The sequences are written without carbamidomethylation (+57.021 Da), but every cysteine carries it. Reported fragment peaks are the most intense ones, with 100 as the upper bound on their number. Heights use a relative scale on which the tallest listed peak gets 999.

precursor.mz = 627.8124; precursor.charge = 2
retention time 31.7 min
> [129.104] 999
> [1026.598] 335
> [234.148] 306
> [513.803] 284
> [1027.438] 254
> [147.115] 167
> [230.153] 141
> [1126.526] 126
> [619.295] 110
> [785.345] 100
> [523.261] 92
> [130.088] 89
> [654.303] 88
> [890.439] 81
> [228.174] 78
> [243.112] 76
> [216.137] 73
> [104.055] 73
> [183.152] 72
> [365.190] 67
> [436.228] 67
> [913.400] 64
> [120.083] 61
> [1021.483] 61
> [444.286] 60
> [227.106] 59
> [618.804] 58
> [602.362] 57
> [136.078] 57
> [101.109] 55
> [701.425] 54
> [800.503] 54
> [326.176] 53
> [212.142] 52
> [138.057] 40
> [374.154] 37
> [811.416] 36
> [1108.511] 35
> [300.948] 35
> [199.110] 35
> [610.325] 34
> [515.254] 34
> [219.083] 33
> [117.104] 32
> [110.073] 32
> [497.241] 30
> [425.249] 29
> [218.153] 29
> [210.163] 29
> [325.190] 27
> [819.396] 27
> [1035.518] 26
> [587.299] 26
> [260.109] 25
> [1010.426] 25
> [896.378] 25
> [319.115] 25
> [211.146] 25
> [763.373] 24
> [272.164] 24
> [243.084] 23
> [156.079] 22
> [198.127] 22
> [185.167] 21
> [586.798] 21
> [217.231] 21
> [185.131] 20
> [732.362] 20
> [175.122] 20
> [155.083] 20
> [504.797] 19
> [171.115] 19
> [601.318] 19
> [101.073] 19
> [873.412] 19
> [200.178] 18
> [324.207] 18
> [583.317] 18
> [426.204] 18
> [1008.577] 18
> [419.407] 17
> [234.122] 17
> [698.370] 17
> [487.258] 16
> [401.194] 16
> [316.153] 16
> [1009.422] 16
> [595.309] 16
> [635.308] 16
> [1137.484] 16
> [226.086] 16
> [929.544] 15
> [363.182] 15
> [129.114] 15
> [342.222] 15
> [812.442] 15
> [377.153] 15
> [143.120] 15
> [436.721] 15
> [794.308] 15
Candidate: KVNQMMSAMSK
Estimated confidence: confident
Monoisotopic mass: 1253.5930 Da | Precursor mass error: +13.7 ppm | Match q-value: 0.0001 | Neutral mass: 1253.610 Da | Order not fixed by the main ion series: none
Annotated peaks:
101.07  imm Q
101.11  a1
104.06  imm M
129.10  y1-H2O
130.09  y1-NH3
147.12  y1
200.18  a2
210.16  b2-H2O
211.15  b2-NH3
216.14  y2-H2O
228.17  b2
234.15  y2
324.21  b3-H2O
325.19  b3-NH3
342.22  b3
365.19  y3
374.15  NQM internal
377.15  SAMS internal
401.19  b7-H2O++
436.23  y4
523.26  y5
601.32  b5
618.80  p-H2O++
619.30  p-NH3++
654.30  y6
732.36  b6
785.35  y7
819.40  b7
873.41  b8-NH3
890.44  b8
896.38  y8-NH3
913.40  y8
1010.43  y9-NH3
1021.48  b9
1108.51  b10
1126.53  y10
Probable second peptide in the scan: TKPEVVGTPISK, 2+, precursor 628.38. Ions: b2 230.15, y4 444.29, y6 602.36, y7 701.43, y8 800.50, y9 929.54, y10 1026.60

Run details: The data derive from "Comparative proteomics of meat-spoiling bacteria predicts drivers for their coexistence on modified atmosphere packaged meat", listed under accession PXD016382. Sample conditions: material: bacterial cells; medium: meat simulation medium; time: exponential growth phase. Proteolytic enzyme: trypsin. For these measurements the instrument was Q Exactive HF-X and fragmentation was done by HCD.